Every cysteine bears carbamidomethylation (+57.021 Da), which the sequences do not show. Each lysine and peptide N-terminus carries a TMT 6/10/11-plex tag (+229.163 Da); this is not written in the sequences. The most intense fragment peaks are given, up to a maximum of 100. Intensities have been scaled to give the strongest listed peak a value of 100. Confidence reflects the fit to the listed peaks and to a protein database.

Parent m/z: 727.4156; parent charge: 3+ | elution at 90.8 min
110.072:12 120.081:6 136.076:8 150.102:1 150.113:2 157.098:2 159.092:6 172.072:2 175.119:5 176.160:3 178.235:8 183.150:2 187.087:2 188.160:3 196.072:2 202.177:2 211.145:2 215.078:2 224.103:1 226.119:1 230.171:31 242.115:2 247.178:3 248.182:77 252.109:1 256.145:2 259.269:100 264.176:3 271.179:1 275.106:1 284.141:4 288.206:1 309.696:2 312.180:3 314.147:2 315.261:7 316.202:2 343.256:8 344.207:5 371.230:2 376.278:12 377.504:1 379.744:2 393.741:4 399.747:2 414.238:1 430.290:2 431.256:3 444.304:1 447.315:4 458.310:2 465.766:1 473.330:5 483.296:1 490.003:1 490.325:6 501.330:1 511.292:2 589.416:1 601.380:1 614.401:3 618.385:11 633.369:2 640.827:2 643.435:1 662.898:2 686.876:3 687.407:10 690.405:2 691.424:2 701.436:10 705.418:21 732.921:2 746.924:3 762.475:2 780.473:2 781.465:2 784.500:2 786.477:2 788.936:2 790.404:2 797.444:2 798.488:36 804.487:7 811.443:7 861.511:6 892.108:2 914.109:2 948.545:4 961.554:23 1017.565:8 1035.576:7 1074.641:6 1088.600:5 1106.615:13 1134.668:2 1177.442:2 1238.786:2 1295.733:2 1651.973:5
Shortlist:
#1 LFQSVGSSAIYPSGVGLIR (firm, 99%)
Monoisotopic mass: 2179.2204 Da; Share of listed intensity explained: 42%; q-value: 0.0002; From protein: Uncharacterized MFS-type transporter YwoD (ywoD, P94574); Species: Bacillus subtilis; Neutral mass: 2179.225 Da; Order not shown by the fragments: G14-V15, G16-L17
Peak annotations:
y8 798.488
whole tag 230.171
y9 961.554
b4 705.418
b9 1106.615
b3 618.385
y7 701.436
b4-H2O 687.407
b8-H2O 1017.565
b1 343.256
imm. Y 136.076
b8 1035.576
a1 315.261
b5 804.487
b2 490.325
y10 1074.641
imm. F 120.081
b6 861.511
y1 175.119
b9-H2O 1088.600
b7 948.545
y6 614.401
y8 2+ 399.747
y4 458.310
int(PSGVGL) 511.292
y8-H2O 780.473
b5-H2O 786.477
y8-NH3 781.465
int(PSG) 242.115
int(PSG-H2O) 224.103
y2 288.206
y2-NH3 271.179

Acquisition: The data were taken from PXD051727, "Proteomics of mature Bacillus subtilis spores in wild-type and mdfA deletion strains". Sample from Bacillus subtilis PY79. Recorded for this sample: strain: PY79; material: mature spores; extract: high pH reversed-phase peptide fraction; fraction: 8. The enzyme used for digestion was trypsin. Acquisition instrument: Orbitrap Fusion.